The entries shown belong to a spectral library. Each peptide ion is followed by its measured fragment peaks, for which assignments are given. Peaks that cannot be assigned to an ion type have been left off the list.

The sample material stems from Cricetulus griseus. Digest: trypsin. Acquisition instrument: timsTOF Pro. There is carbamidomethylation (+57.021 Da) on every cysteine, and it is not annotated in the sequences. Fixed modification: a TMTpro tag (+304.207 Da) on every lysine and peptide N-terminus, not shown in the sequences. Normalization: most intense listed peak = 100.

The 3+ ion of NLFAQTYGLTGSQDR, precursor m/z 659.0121
120.081   100% "immonium F" / 136.076   63% "immonium Y"
159.076   12% "int. TG" / 175.119   14% "y1+"
331.125   6% "int. SQD" / 419.261   22% "b1+"
504.347   13% "a2+" / 505.238   4% "y4+"
532.340   59% "b2+" / 562.257   16% "y5+"
651.415   13% "a3+" / 663.306   30% "y6+"
679.408   45% "b3+" / 750.444   29% "b4+"
776.385   12% "y7+" / 833.410   56% "y8+"
878.504   12% "b5+" / 996.474   27% "y9+"
1097.524   13% "y10+"
Reliability: confident

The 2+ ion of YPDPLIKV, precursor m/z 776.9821
136.076   6% "immonium Y" / 305.214   3% "intact tag"
440.279   8% "a1+" / 468.275   25% "b1+"
550.386   8% "y2+" / 663.468   8% "y3+"
680.353   24% "b3+" / 873.604   28% "y5+"
1003.581   5% "b6+" / 1085.687   10% "y7+"
1435.865   8% "b7+" / 1552.954   100% "precursor+"
Reliability: confident

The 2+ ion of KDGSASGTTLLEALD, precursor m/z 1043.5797
606.351   1% "b7++" / 852.538   1% "b2+"
875.996   1% "b12-H2O++" / 1508.846   2% "b10-H2O+"
1526.854   11% "b10+" / 1639.944   15% "b11+"
1768.992   25% "b12+" / 1840.030   31% "b13+"
1953.111   17% "b14+" / 2086.152   100% "precursor+"
Reliability: confident

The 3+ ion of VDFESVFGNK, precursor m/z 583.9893
120.082   100% "immonium F" / 305.214   4% "intact tag"
404.286   5% "b1+" / 451.318   8% "y1+"
519.308   29% "b2+" / 622.385   20% "y3+"
638.391   7% "a3+" / 666.379   18% "b3+"
767.429   10% "a4+" / 769.441   5% "y4+"
795.424   19% "b4+" / 864.449   12% "b5-H2O+"
882.457   11% "b5+"
Reliability: confident